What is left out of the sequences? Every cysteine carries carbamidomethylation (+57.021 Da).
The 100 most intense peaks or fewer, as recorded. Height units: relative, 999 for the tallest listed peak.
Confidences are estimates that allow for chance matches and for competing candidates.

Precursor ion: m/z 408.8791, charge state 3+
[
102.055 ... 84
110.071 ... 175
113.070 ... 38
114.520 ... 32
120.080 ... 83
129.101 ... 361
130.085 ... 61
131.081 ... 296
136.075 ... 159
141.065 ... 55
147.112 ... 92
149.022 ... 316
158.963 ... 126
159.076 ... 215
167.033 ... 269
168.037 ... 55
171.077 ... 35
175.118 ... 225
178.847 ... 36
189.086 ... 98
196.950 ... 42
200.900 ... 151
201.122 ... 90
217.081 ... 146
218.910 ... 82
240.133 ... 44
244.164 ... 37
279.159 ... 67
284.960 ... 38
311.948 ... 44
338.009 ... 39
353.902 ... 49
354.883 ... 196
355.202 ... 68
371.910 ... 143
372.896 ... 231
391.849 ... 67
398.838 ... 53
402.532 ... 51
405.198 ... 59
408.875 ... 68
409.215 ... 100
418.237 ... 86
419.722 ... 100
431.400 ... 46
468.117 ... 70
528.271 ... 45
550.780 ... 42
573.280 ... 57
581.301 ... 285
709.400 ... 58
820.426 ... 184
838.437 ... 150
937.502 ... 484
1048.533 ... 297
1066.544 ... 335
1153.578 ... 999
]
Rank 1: ASEVEKYKDR
Confidence: confident
Mods: none; Precursor error: +0.7 ppm; From protein: Schlafen family member 5 (SLFN5, Q08AF3); Residues: 797-806; Organism: Homo sapiens; Neutral mass: 1223.615 Da; Order taken from the database: K8-D9
Fragment annotation:
* 1153.578 = y9
* 937.502 = y7
* 1066.544 = y8
* 1048.533 = y8-H2O
* 131.081 = a2
* 581.301 = y4
* 175.118 = y1
* 159.076 = b2
* 820.426 = y6-H2O
* 136.075 = Y immonium
* 838.437 = y6
* 217.081 = int. SE
* 419.722 = y6++
* 189.086 = int. SE-CO
* 418.237 = y3
* 102.055 = E immonium
* 355.202 = y5++
* 408.875 = p+++
* 709.400 = y5
* 141.065 = b2-H2O

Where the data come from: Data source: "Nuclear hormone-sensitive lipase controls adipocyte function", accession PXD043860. Sampled organism(s): Homo sapiens. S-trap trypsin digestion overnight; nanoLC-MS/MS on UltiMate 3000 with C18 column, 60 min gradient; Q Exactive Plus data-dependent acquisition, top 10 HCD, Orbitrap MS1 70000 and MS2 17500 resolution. The digesting enzyme was trypsin. Fragment peaks have been charge-reduced to 1+ wherever their charge could be determined.